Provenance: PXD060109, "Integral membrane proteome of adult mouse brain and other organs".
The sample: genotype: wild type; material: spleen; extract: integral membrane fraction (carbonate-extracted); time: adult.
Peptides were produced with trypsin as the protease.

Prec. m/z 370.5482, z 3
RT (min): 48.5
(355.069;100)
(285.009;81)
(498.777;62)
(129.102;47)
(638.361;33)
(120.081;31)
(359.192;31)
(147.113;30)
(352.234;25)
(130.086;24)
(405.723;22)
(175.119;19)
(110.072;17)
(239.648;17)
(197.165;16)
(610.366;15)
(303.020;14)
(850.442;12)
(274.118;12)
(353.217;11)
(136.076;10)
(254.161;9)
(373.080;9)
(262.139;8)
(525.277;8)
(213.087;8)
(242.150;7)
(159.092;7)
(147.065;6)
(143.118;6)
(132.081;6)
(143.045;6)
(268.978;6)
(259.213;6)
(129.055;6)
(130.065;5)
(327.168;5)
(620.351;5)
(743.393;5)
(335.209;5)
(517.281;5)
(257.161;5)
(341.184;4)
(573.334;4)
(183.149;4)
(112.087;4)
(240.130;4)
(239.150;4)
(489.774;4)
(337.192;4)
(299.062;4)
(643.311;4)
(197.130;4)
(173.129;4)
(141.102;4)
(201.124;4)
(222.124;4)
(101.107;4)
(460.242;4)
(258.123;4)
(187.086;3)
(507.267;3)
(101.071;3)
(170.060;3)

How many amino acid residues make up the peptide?
Residue count: 10.

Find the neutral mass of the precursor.
By the relation M = (m/z − 1.00728) × 3, M is 1108.623 Da.

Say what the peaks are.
{"147.113": "y1 +K", "262.139": "y2 +D", "359.192": "y3 +P", "743.393": "y7", "498.777": "y9++ +PR", "638.361": "b6", "129.102": "y1-H2O", "130.086": "y1-NH3", "341.184": "y3-H2O", "489.774": "y9-H2O++", "175.119": "b3-H2O++", "620.351": "b6-H2O", "183.149": "a2", "610.366": "a6", "525.277": "internal-PRPSS", "101.107": "Imm-K", "112.087": "Imm-R-NH3"}

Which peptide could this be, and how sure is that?
LPRPSSLPDK (prob. 99%)